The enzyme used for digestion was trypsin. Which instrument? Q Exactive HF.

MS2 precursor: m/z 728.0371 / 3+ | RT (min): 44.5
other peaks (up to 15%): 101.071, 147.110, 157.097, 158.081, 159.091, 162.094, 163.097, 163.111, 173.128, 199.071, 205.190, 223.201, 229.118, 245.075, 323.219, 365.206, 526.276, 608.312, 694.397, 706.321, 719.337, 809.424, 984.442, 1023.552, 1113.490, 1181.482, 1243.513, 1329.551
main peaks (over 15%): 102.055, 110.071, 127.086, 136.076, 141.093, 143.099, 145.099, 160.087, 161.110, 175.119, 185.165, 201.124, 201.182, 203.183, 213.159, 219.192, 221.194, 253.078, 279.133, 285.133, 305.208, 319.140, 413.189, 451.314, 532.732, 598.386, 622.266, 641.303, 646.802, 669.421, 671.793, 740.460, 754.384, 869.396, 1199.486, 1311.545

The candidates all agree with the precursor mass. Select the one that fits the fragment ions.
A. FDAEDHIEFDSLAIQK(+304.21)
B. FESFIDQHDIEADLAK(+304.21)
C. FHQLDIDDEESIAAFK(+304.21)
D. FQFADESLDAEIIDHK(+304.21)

C. Matched b and y ions per candidate: 1 for A, 1 for B, 12 for C and 1 for D.

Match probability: 0.99
Fragment matches: 101.071 = Imm-Q | 102.055 = Imm-E | 110.071 = Imm-H | 285.133 = b2 | 413.189 = b3 | 451.314 = y1 | 526.276 = b4 | 598.386 = y2 | 641.303 = b5 | 669.421 = y3 | 740.460 = y4 | 754.384 = b6 | 984.442 = b8 | 1113.490 = b9 | 1311.545 = b11-H2O | 1329.551 = b11